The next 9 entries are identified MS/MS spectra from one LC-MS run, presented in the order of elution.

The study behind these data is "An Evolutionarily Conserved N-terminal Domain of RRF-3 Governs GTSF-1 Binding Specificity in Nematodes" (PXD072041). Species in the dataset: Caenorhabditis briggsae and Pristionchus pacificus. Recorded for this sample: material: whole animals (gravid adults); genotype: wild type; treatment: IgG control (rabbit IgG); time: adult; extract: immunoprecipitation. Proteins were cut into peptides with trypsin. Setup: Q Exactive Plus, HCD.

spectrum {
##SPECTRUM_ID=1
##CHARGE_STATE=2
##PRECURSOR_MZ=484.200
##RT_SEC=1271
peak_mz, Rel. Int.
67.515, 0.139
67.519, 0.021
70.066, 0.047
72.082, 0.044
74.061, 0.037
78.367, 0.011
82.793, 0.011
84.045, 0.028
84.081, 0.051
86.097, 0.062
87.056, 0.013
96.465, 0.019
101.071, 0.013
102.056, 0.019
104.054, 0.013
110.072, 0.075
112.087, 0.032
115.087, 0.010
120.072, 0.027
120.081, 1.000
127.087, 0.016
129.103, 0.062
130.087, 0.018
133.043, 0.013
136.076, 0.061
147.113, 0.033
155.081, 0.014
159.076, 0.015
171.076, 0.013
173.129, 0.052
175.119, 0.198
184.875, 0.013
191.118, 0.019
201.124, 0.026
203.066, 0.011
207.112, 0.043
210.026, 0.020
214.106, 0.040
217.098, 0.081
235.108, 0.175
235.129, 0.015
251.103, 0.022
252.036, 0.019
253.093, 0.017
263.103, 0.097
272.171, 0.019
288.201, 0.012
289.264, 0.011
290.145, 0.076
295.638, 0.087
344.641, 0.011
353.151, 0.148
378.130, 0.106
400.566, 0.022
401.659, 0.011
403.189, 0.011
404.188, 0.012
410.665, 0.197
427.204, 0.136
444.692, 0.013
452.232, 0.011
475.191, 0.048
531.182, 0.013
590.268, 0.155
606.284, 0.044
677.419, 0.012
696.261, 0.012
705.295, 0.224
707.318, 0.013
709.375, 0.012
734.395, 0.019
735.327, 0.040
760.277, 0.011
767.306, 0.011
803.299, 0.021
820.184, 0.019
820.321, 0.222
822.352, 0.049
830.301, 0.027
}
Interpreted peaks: y1 (175.12), y2 (290.15), y3 (427.20), y4 (590.27), y4^2 (295.64), y5 (705.30), y5^2 (353.15), y6 (820.32), y6^2 (410.67), b2 (263.10), b3 (378.13), y5-NH3^2 (344.64), y6-NH3 (803.30), y6-H2O^2 (401.66), a2 (235.11), prec-H2O^2 (475.19), int(HD) (253.09), int(DDYH) (531.18), imm. H (110.07), imm. R-NH3 (112.09), imm. F (120.08), imm. Y (136.08)
Putative IDs:
1. FDDYHDR (confidence 99%)
PTMs: none
Chemical formula: C42H54N12O15
Matched intensity: 68%

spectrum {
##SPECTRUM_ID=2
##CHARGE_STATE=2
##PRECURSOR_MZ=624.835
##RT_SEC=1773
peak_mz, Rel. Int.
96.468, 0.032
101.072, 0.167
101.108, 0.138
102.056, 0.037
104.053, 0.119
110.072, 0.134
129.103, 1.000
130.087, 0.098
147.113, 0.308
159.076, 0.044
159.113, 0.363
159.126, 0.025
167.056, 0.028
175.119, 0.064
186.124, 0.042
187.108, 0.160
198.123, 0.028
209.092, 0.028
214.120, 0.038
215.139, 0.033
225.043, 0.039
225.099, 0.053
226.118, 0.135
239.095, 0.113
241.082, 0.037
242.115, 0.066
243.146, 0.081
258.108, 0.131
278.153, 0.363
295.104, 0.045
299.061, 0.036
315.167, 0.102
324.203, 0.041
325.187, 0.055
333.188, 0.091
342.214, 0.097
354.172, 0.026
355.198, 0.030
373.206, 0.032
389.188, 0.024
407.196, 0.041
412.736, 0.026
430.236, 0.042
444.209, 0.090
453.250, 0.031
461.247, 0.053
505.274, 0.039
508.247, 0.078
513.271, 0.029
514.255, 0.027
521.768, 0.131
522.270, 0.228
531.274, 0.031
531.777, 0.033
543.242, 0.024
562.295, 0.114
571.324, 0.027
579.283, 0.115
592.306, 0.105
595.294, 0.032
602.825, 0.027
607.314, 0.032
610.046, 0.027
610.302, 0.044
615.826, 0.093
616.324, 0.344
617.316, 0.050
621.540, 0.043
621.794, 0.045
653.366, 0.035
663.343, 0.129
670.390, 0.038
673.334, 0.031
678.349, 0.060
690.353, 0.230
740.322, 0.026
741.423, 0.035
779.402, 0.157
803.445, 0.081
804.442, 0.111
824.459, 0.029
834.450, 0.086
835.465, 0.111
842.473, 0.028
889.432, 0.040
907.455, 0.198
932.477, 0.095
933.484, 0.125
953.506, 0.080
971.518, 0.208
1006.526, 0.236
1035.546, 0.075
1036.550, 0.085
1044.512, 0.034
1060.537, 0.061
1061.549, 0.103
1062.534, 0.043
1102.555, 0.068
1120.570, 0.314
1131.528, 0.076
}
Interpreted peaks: y1 (147.11), y2 (278.15), y3 (407.20), y4 (508.25), y5 (579.28), y6 (678.35), y7 (779.40), y8 (907.46), y9 (1006.53), y10 (1120.57), b2 (243.15), b3 (342.21), b5 (571.32), b6 (670.39), b7 (741.42), b8 (842.47), b9 (971.52), b10 (1102.56), y1-H2O (129.10), y1-NH3 (130.09), y3-H2O (389.19), b2-NH3 (226.12), b3-H2O (324.20), b3-NH3 (325.19), b4-NH3 (453.25), b6-NH3 (653.37), b8-H2O (824.46), b8-H2O^2 (412.74), b9-H2O (953.51), a1 (101.11), prec-H2O^2 (615.83), prec-NH3^2 (616.32), int(TVAT) (373.21), imm. Q (101.07), imm. E (102.06), imm. M (104.05)
Putative IDs:
1. KNVQTVATEMK (confidence 99%)
PTMs: none
Chemical formula: C52H93N15O18S
Matched intensity: 52%

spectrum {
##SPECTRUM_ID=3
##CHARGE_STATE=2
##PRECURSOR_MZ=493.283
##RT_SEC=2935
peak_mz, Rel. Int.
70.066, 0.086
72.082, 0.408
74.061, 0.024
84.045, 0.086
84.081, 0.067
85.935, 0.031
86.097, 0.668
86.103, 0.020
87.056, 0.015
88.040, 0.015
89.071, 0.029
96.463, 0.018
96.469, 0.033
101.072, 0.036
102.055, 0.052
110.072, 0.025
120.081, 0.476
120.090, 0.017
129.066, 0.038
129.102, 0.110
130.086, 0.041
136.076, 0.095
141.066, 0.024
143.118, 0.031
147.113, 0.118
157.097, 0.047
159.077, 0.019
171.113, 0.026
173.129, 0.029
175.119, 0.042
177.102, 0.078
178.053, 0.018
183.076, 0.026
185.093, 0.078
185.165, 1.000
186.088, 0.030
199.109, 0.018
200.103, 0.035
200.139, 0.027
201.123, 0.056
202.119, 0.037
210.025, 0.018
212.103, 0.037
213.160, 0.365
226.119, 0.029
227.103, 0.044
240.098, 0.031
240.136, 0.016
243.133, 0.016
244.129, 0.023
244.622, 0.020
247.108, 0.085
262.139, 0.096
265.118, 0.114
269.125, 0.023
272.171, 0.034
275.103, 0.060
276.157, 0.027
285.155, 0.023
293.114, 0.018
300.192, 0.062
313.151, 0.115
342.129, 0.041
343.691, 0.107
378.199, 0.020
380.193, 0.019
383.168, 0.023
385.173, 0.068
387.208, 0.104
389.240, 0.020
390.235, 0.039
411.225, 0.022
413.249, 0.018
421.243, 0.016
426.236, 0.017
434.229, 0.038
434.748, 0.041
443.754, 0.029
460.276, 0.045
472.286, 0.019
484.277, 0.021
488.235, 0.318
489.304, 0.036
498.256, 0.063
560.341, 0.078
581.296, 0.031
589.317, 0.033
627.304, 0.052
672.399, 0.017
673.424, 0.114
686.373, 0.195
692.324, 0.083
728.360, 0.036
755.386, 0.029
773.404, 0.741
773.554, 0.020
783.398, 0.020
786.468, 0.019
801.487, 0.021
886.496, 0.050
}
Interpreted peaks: y1 (147.11), y2 (276.16), y3 (389.24), y4 (460.28), y5 (589.32), y6 (686.37), y6^2 (343.69), y7 (773.40), y7^2 (387.21), y8 (886.50), b2 (213.16), b3 (300.19), y1-H2O (129.10), y1-NH3 (130.09), y7-H2O^2 (378.20), a2 (185.17), prec-H2O^2 (484.28), int(SP-CO) (157.10), int(IS-CO) (173.13), int(SP) (185.09), int(PE-CO) (199.11), int(IS) (201.12), int(PE) (227.10), int(IE) (243.13), int(SPEA) (385.17), int(PEAI) (411.23), imm. P (70.07), imm. V (72.08), imm. E-H2O (84.05), imm. K-NH3 (84.08), imm. L/I (86.10), imm. E (102.06)
Putative IDs:
1. VISPEAIEK (confidence 99%)
PTMs: none
Chemical formula: C44H76N10O15
Matched intensity: 60%

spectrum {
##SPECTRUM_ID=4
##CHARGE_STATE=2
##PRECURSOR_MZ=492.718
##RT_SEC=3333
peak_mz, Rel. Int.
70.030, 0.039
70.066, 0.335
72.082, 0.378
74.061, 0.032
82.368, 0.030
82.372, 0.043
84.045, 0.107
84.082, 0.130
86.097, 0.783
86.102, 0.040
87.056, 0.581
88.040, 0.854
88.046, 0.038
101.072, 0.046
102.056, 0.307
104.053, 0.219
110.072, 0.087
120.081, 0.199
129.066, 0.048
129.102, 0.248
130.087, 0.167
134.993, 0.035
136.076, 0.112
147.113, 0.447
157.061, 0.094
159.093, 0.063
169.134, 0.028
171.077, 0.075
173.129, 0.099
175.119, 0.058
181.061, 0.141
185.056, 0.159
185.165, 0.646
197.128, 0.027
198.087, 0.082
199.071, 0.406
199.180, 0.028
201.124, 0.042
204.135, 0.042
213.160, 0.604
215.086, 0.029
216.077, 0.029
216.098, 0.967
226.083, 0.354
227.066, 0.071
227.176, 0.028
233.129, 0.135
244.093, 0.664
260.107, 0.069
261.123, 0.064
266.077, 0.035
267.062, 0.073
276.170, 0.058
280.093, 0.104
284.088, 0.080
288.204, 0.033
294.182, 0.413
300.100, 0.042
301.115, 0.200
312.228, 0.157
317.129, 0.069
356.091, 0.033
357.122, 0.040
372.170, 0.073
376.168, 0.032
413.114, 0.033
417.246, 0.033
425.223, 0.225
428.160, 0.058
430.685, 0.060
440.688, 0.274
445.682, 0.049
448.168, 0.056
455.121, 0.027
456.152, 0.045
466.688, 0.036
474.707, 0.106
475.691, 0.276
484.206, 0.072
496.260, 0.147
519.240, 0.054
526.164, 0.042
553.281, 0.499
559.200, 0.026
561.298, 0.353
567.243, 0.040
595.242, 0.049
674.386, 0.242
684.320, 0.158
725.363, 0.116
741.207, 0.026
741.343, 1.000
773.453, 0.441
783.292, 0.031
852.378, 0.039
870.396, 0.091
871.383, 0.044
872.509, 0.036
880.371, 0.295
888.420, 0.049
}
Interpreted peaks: y1 (147.11), y2 (294.18), y3 (425.22), y4 (496.26), y5 (553.28), y6 (684.32), y7 (741.34), b2 (244.09), b3 (301.12), y1-H2O (129.10), y1-NH3 (130.09), y2-H2O (276.17), y8-H2O (852.38), b2-H2O (226.08), b2-NH3 (227.07), b3-NH3 (284.09), a1 (87.06), a2 (216.10), prec-NH3^2 (484.21), int(MGA) (260.11), int(GMGA) (317.13), imm. E-H2O (84.05), imm. K-NH3 (84.08), imm. E (102.06), imm. M (104.05), imm. F (120.08)
Putative IDs:
1. NEGMGAMFK (confidence 99%)
PTMs: none
Chemical formula: C41H65N11O13S2
Matched intensity: 44%

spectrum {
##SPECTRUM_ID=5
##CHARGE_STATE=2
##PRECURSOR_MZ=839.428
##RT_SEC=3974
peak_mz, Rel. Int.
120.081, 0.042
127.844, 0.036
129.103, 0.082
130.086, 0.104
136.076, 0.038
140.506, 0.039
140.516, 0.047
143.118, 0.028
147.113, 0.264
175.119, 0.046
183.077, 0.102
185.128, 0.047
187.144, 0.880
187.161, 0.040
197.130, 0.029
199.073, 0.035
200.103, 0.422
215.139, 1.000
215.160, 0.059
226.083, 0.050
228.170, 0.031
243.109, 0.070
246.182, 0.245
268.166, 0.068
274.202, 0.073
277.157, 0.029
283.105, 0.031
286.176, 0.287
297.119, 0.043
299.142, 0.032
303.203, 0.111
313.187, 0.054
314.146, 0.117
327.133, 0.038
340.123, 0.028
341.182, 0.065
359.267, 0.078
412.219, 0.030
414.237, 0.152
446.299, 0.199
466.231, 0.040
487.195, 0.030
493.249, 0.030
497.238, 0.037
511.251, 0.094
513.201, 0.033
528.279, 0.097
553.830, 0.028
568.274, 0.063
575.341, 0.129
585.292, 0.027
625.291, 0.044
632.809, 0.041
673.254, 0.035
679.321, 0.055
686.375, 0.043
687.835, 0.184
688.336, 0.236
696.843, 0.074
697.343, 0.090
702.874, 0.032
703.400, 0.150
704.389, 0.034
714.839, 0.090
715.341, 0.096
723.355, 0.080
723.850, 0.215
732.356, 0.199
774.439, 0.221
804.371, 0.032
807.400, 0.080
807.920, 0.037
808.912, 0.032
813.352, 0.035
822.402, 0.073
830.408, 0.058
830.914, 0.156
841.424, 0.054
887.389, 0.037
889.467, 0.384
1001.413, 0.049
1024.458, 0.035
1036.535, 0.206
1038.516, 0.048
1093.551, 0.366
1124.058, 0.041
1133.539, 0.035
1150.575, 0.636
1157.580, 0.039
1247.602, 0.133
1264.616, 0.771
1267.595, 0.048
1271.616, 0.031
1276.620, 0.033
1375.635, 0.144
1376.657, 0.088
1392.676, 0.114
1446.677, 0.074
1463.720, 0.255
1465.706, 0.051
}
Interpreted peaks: y1 (147.11), y2 (246.18), y3 (359.27), y4 (446.30), y5 (575.34), y6 (703.40), y7 (774.44), y8 (889.47), y9 (1036.54), y10 (1093.55), y11 (1150.58), y12 (1264.62), y12^2 (632.81), y13 (1392.68), y13^2 (696.84), y14 (1463.72), y14^2 (732.36), b2 (215.14), b3 (286.18), b4 (414.24), b5 (528.28), b6 (585.29), y1-H2O (129.10), y1-NH3 (130.09), y2-H2O (228.17), y6-NH3 (686.38), y11-NH3 (1133.54), y12-NH3 (1247.60), y13-NH3 (1375.64), y13-H2O^2 (687.84), y13-NH3^2 (688.34), y14-NH3 (1446.68), y14-H2O^2 (723.36), y14-NH3^2 (723.85), b2-H2O (197.13), b3-H2O (268.17), b5-NH3 (511.25), b6-NH3 (568.27), b7-NH3 (625.29), b9-NH3 (887.39), a2 (187.14), prec-NH3^2 (830.91), int(LA) (185.13), int(AQ) (200.10), int(QN) (243.11), int(LAQ) (313.19), int(AQN) (314.15), imm. F (120.08), y13^2 M+1 (697.34)
Putative IDs:
1. TLAQNGGFDAQESIVK (confidence 99%)
PTMs: none
Chemical formula: C72H116N20O26
Matched intensity: 80%

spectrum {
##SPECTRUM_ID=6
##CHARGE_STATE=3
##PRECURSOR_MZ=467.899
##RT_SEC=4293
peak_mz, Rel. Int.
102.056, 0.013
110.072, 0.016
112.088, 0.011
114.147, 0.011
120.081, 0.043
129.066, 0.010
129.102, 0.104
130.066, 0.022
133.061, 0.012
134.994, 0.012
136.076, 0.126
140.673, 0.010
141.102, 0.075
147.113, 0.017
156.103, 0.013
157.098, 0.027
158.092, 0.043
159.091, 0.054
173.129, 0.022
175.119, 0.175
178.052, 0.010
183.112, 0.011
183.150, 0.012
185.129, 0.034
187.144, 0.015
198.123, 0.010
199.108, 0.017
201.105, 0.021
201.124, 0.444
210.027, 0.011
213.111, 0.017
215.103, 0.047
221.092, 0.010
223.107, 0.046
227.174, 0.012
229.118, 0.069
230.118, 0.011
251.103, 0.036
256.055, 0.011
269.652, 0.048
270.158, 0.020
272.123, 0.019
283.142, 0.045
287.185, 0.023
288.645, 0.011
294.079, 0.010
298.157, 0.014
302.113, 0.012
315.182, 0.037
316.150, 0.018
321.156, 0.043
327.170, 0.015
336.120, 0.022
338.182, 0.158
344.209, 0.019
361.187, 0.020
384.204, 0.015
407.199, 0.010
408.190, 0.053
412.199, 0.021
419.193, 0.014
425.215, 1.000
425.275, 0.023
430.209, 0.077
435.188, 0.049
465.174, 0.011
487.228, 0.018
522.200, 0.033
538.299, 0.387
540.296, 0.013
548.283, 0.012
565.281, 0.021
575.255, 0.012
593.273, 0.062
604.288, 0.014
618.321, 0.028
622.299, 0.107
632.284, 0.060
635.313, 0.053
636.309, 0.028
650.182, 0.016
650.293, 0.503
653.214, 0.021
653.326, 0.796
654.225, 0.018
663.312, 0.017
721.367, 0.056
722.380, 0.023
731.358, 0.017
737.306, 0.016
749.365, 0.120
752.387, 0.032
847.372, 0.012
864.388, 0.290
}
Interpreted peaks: y1 (175.12), y2 (338.18), y3 (425.22), y3^2 (213.11), y4 (538.30), y4^2 (269.65), y5 (653.33), y5^2 (327.17), y6 (752.39), b2 (315.18), b2^2 (158.09), b3 (430.21), b4 (593.27), b5 (650.29), b6 (749.37), b7 (864.39), y2-NH3 (321.16), y3-NH3 (408.19), y5-H2O (635.31), b2-NH3 (298.16), b3-H2O (412.20), b5-H2O (632.28), b6-H2O (731.36), a2 (287.19), a4 (565.28), a5 (622.30), a6 (721.37), int(GV-CO) (129.10), int(GV) (157.10), int(IS-CO) (173.13), int(IS-H2O) (183.11), int(IS) (201.12), int(VD) (215.10), int(YG) (221.09), int(SY-CO) (223.11), int(DI) (229.12), int(SY) (251.10), int(GVD) (272.12), int(WD) (302.11), int(DIS) (316.15), int(DYG) (336.12), int(DYGV) (435.19), int(WDY) (465.17), int(WDYG) (522.20), imm. R-NH3 (112.09), imm. Y (136.08), imm. W (159.09)
Putative IDs:
1. KWDYGVDISYR (confidence 99%)
PTMs: none
Chemical formula: C65H92N16O19
Matched intensity: 86%

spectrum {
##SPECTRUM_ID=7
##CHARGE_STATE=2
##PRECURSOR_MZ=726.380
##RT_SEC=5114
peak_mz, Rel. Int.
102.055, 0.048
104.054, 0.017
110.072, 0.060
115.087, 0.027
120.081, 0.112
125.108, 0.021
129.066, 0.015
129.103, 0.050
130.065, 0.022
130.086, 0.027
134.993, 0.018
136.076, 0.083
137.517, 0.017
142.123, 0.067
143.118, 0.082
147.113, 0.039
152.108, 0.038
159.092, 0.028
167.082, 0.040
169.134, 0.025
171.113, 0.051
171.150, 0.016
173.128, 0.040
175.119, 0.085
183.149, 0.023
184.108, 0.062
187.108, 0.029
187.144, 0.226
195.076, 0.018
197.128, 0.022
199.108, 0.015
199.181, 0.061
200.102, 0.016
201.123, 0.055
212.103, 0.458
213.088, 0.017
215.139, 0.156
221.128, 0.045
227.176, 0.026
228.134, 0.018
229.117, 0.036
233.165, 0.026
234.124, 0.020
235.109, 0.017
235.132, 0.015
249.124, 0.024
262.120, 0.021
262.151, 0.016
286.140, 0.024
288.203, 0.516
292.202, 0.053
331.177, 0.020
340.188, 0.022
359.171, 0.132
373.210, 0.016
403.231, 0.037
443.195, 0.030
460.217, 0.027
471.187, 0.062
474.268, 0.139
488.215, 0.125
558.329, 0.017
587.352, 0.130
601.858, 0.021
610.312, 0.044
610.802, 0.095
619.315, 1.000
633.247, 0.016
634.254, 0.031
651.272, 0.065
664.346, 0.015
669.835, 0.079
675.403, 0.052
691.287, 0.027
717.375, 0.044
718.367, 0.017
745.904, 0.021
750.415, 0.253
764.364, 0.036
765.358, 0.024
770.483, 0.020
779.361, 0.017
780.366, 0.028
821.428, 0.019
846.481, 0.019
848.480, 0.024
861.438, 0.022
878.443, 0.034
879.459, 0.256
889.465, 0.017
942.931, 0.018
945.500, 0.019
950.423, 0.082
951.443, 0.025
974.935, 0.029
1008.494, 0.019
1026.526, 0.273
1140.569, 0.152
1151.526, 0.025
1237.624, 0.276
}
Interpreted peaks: y1 (175.12), y2 (288.20), y3 (403.23), y4 (474.27), y5 (587.35), y6 (750.42), y7 (879.46), y8 (1026.53), y9 (1140.57), y10 (1237.62), y10^2 (619.32), y11^2 (669.84), b2 (215.14), y10-H2O^2 (610.31), y10-NH3^2 (610.80), b2-H2O (197.13), a2 (187.14), prec-H2O^2 (717.38), int(TP-CO) (171.11), int(PN-CO) (184.11), int(TP) (199.11), int(DL-CO) (201.12), int(PN) (212.10), int(DL) (229.12), int(NF-CO) (234.12), int(NF) (262.12), int(PNF) (359.17), int(TPNF) (460.22), int(PNFE) (488.22), int(PNFEYI) (764.36), imm. E (102.06), imm. F (120.08), imm. Y (136.08)
Putative IDs:
1. LTPNFEYIADLR (confidence 99%)
PTMs: none
Chemical formula: C67H102N16O20
Matched intensity: 72%

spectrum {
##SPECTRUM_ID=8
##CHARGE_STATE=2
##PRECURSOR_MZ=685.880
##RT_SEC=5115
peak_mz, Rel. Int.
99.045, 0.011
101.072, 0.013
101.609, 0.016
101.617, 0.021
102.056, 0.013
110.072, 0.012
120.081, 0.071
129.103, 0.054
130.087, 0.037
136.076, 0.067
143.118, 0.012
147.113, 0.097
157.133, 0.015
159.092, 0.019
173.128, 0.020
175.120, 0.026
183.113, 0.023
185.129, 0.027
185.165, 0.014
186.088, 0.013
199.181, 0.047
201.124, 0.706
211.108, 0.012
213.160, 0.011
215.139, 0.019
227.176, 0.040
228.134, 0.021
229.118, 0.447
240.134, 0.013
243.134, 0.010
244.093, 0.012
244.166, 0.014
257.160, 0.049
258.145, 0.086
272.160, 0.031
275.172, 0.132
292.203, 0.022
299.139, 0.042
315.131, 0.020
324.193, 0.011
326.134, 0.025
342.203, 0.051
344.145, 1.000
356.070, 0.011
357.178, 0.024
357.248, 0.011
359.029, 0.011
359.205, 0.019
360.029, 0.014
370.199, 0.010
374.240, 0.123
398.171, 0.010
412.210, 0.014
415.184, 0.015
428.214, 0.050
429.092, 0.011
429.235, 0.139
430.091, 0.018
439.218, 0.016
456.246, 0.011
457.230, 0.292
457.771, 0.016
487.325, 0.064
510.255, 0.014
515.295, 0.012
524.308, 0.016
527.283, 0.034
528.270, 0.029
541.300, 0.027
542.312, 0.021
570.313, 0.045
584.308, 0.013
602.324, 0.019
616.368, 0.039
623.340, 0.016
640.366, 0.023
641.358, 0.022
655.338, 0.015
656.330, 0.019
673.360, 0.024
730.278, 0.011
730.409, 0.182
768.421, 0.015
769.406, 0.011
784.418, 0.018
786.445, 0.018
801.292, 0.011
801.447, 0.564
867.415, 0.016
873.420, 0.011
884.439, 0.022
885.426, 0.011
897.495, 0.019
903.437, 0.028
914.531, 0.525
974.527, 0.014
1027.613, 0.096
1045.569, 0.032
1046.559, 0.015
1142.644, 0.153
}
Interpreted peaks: y1 (147.11), y2 (275.17), y3 (374.24), y4 (487.33), y5 (616.37), y6 (730.41), y7 (801.45), y8 (914.53), y8^2 (457.77), y9 (1027.61), y10 (1142.64), b2 (229.12), b3 (344.15), b4 (457.23), b5 (570.31), b8 (884.44), y1-H2O (129.10), y1-NH3 (130.09), y2-H2O (257.16), y2-NH3 (258.15), y7-NH3 (784.42), b2-H2O (211.11), b3-H2O (326.13), b4-H2O (439.22), b6-H2O (623.34), b8-NH3 (867.42), a2 (201.12), a4 (429.24), int(IA-CO) (157.13), int(IA) (185.13), int(LV-CO) (185.17), int(AN) (186.09), int(II-CO) (199.18), int(LV) (213.16), int(EL-CO) (215.14), int(II) (227.18), int(VQ) (228.13), int(EL) (243.13), int(NE) (244.09), int(ANE) (315.13), int(LDI) (342.20), int(NEL) (357.18), int(IANE) (428.21), int(NELV) (456.25), imm. Q (101.07), imm. E (102.06)
Putative IDs:
1. DLDIIANELVQK (confidence 99%)
PTMs: none
Chemical formula: C60H103N15O21
Matched intensity: 84%

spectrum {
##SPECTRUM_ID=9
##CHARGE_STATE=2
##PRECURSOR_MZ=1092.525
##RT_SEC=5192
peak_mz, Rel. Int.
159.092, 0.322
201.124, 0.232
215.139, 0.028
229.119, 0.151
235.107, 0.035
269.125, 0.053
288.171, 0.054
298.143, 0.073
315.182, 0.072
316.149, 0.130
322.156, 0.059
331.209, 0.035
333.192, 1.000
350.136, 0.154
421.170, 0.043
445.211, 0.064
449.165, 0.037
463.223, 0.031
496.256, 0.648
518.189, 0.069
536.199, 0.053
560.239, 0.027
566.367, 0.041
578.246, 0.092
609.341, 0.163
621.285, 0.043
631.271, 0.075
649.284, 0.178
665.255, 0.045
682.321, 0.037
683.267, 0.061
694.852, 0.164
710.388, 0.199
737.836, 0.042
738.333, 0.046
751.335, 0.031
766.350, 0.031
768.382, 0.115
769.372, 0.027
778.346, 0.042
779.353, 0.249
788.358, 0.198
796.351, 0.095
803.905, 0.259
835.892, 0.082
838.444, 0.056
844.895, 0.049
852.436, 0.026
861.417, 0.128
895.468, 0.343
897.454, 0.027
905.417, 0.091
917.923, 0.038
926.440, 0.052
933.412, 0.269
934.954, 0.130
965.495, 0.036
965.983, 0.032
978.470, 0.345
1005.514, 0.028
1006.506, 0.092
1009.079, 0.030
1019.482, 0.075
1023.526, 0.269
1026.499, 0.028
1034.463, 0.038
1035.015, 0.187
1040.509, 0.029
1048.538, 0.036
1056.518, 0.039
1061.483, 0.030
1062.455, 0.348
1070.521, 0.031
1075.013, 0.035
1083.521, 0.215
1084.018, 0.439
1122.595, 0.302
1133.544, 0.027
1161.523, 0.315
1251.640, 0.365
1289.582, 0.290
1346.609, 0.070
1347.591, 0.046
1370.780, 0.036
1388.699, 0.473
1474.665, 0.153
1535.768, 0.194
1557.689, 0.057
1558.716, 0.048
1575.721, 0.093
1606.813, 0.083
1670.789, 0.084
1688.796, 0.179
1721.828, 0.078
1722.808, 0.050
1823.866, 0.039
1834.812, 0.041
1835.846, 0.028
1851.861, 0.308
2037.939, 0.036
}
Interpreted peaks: y2 (333.19), y3 (496.26), y4 (609.34), y5 (710.39), y6 (838.44), y7 (895.47), y8 (1023.53), y9 (1122.60), y10 (1251.64), y11 (1388.70), y11^2 (694.85), y12 (1535.77), y12^2 (768.38), y13 (1606.81), y13^2 (803.91), y14 (1721.83), y14^2 (861.42), y15^2 (934.95), y16^2 (978.47), y17^2 (1035.02), b2 (229.12), b3 (316.15), b4 (463.22), b5 (578.25), b6 (649.28), b7 (796.35), b8 (933.41), b9 (1062.46), b10 (1161.52), b11 (1289.58), b12 (1346.61), b13 (1474.67), b13^2 (737.84), b14 (1575.72), b14^2 (788.36), b15 (1688.80), b15^2 (844.90), b16 (1851.86), b16^2 (926.44), b17 (2037.94), b17^2 (1019.48), y2-H2O (315.18), y8-H2O (1005.51), y8-NH3 (1006.51), y17-NH3^2 (1026.50), b3-H2O (298.14), b4-H2O (445.21), b5-H2O (560.24), b6-H2O (631.27), b7-H2O (778.35), b14-H2O (1557.69), b14-H2O^2 (779.35), b15-H2O (1670.79), b15-H2O^2 (835.89), b16-NH3^2 (917.92), a2 (201.12), a6 (621.29), a8 (905.42), a9 (1034.46), a16 (1823.87), prec-H2O^2 (1083.52), prec-NH3^2 (1084.02), int(TL) (215.14), int(SF) (235.11), int(SFD) (350.14), int(SFDA) (421.17), imm. W (159.09), b13^2 M+1 (738.33)
Putative IDs:
1. DISFDAFHEVQGQTLYWK (confidence 99%)
PTMs: none
Chemical formula: C102H142N24O30
Matched intensity: 90%